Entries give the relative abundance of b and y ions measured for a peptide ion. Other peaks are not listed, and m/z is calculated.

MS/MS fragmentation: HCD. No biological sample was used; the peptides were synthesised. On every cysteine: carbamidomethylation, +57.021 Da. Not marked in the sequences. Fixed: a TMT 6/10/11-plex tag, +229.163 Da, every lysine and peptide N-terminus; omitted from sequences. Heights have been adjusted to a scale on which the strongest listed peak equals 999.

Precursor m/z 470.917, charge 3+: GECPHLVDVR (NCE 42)
175.119 280 y1
274.187 999 y2
287.192 50 b1
369.716 10 y6++
389.214 20 y3
405.692 140 b5++
416.234 310 b2
462.234 20 b6++
488.283 40 y4
569.282 10 b8++
576.265 340 b3
601.367 70 y5
673.318 10 b4
738.426 20 y6
810.377 10 b5
835.478 10 y7

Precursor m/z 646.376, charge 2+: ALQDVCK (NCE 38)
301.207 839 b1
376.276 410 y1
414.291 420 b2
536.306 460 y2
542.350 280 b3
635.375 649 y3
657.377 999 b4
750.402 320 y4
756.445 190 b5
878.460 270 y5
916.476 90 b6
991.544 290 y6

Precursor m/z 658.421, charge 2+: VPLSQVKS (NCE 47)
329.239 999 b1
426.291 60 b2
463.308 500 y2
539.375 50 b3
562.376 230 y3
626.407 70 b4
690.435 110 y4
754.466 90 b5
777.467 260 y5
890.551 70 y6
987.604 220 y7

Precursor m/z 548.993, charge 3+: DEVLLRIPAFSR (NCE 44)
175.119 919 y1
262.151 130 y2
289.158 140 y5++
345.197 380 b1
409.219 130 y3
423.751 40 y7++
474.240 859 b2
478.292 559 b6++
480.257 210 y4
534.834 100 b7++
536.835 40 y9++
573.308 899 b3
577.309 999 y5
583.361 90 b8++
586.369 130 y10++
618.879 200 b9++
650.890 190 y11++
686.392 609 b4
690.393 250 y6
692.414 50 b10++
735.930 40 b11++
799.476 150 b5

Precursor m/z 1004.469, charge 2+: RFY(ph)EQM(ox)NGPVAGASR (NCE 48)
175.119 999 y1
262.151 250 y2
333.188 100 y3
386.271 539 b1
390.210 280 y4
461.247 260 y5
533.340 90 b2
657.368 270 y7
714.389 270 y8
776.369 80 b3
828.432 250 y9
905.412 220 b4
1033.471 110 b5

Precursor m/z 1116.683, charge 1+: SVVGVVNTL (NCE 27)
317.202 90 b1
347.193 20 y3
416.271 320 b2
515.339 619 b3
572.361 350 b4
602.351 10 y6
671.429 999 b5
701.419 50 y7
770.497 849 b6
800.488 20 y8
884.540 390 b7
985.588 330 b8

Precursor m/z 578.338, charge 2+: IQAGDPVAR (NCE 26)
175.119 60 y1
343.254 60 b1
442.277 999 y4
471.313 30 b2
542.350 20 b3
685.363 10 y7
714.398 859 b5
813.421 50 y8
910.520 20 b7
981.557 30 b8

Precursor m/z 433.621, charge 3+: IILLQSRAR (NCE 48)
175.119 340 y1
245.148 10 y4++
246.156 120 y2
343.254 999 b1
365.720 20 y6++
402.257 10 y3
422.262 20 y7++
456.338 539 b2
489.289 20 y4
569.422 120 b3
617.348 20 y5
730.432 20 y6
843.516 10 y7

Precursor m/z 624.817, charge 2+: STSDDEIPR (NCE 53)
175.119 999 y1
272.172 772 y2
317.202 340 b1
385.256 216 y3
418.250 182 b2
505.282 79 b3
514.298 216 y4
620.309 386 b4
629.325 79 y5
735.336 624 b5
864.378 57 b6

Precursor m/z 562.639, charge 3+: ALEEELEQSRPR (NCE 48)
175.119 430 y1
214.640 10 y3++
258.156 50 y4++
272.172 669 y2
301.207 809 b1
322.185 120 y5++
386.707 30 y6++
414.291 729 b2
428.273 30 y3
443.249 70 y7++
507.770 20 y8++
543.334 999 b3
572.291 30 y9++
636.813 20 y10++
643.363 70 y5
672.377 669 b4
693.355 20 y11++
756.399 80 b11++
772.406 50 y6
801.419 390 b5
885.490 20 y7
914.503 30 b6
1043.546 10 b7